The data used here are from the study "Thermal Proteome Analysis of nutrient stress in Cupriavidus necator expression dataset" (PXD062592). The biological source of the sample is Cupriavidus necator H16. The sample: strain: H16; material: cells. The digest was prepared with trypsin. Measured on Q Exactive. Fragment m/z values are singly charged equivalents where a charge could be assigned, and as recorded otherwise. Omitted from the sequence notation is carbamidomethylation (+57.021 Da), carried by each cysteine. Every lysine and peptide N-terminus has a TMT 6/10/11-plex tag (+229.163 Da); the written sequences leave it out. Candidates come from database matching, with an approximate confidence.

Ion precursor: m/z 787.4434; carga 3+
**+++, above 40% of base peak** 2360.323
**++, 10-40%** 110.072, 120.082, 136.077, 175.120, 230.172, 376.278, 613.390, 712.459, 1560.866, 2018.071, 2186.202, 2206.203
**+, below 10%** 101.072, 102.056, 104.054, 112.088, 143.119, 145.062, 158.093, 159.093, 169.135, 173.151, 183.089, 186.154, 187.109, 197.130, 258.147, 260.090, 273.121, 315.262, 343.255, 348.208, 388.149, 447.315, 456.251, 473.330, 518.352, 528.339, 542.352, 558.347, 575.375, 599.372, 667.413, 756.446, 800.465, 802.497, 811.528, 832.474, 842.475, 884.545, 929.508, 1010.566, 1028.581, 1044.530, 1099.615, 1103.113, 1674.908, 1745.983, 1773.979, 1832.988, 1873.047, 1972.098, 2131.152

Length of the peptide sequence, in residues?
19 amino acid residues.

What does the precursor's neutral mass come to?
The expression (m/z − 1.00728) × 3 evaluates to 2359.308 Da.

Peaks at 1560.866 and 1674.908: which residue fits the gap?
A difference of 114.042 is observed; it matches asparagine (N), residue mass 114.043.

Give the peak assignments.
Q immonium = 101.072, E immonium = 102.056, R-NH3 immonium = 112.088, Y immonium = 136.077, y1-NH3 = 158.093, y1 = 175.120, tag ion = 230.172, y2-NH3 = 273.121, a1 = 315.262, b1 = 343.255, b3 = 528.339, b4 = 599.372, b5 = 712.459, y7 = 800.465, b7 = 884.545, y9 = 1044.530, b12 = 1560.866, b13 = 1674.908, a14 = 1745.983, b14 = 1773.979, y16 = 1832.988, b15 = 1873.047, b16 = 1972.098, y18 = 2018.071, b18 = 2186.202, precursor = 2360.323

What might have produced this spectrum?
LGQALTALYREDNVVVVDR
Probability: 99%

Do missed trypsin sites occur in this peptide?
1, located after R10.

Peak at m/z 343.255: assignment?
m/z 343.255 is due to b1, that is, the first residue (L), charge 1+.

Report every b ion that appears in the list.
b1, b3, b4, b5, b7, b12, b13, b14, b15, b16 and b18.